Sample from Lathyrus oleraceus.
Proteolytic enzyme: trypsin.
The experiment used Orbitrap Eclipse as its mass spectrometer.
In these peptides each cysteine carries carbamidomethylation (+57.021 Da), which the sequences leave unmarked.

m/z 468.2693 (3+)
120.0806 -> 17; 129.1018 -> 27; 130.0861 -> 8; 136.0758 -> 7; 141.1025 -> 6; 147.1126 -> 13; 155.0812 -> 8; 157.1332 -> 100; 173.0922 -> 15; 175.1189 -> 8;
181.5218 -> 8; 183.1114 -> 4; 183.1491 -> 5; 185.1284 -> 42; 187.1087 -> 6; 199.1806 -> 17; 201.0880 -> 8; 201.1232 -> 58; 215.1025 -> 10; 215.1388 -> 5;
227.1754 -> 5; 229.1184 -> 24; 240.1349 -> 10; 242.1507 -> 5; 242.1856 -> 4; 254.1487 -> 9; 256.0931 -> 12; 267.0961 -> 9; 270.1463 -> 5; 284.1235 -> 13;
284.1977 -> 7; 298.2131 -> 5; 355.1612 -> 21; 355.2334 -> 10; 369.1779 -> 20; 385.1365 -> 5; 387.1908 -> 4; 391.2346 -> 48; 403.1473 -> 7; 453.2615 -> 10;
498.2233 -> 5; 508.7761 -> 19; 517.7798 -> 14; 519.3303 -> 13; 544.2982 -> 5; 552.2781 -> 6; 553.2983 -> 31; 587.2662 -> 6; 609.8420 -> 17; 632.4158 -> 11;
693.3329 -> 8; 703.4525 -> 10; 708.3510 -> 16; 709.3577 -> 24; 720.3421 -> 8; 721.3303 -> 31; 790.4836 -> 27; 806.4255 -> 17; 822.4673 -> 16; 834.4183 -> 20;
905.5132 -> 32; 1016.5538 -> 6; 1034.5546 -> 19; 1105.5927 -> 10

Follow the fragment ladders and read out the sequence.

Neutral precursor mass: 1401.786 Da, from m/z 468.2693 at charge 3+.

Starting from water plus a proton (19.018), the y series reads from the C-terminus:
y1 147.1126: +128.0948 = K
y3 391.2346: +244.1220 = a gap that may be F + P, or L/I + M (this step gives no order)
y4 519.3303: +128.0957 = K
y5 632.4158: +113.0855 = L/I
y6 703.4525: +71.0367 = A
y7 790.4836: +87.0311 = S
y8 905.5132: +115.0296 = D
y9 1034.5546: +129.0414 = E
y10 1105.5927: +71.0381 = A
Whole peptide (MH+) minus the last y ion: 297.20 = a gap of unknown composition

b ladder, read from the N-terminal end, beginning with a proton (1.007):
b2 185.1284: +184.1211 = a gap that may be A + L/I (this step gives no order)
b3 298.2131: +113.0847 = L/I

These steps get as far as [184.1211 Da]LAEDSALK[244.1220 Da]K, leaving the gaps open. Each L may be isoleucine.

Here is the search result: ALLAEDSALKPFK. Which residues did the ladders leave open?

Gap 184.1211 -> AL (184.121)
Gap 244.1220 -> PF (244.121)
Its calculated mass is 1401.787 Da, and the precursor gives 1401.786.

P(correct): 0.99
Interpreted peaks: 147.1126: y(1) +K, 391.2346: y(3) +PF, 519.3303: y(4) +K, 632.4158: y(5) +L, 703.4525: y(6) +A, 790.4836: y(7) +S, 905.5132: y(8) +D, 453.2615: y(8) 2+, 1034.5546: y(9) +E, 517.7798: y(9) 2+, 1105.5927: y(10) +A, 553.2983: y(10) 2+, 609.8420: y(11) 2+ +L, 185.1284: b(2) +AL, 298.2131: b(3) +L, 129.1018: y(1)-H2O, 130.0861: y(1)-NH3, 508.7761: y(9)-H2O 2+, 544.2982: y(10)-H2O 2+, 157.1332: a(2), 173.0922: AE-CO internal, 199.1806: LL-CO internal, 201.0880: AE internal, 227.1754: LL internal, 242.1856: LK internal, 387.1908: DSAL internal, 403.1473: AEDS internal, 120.0806: immonium F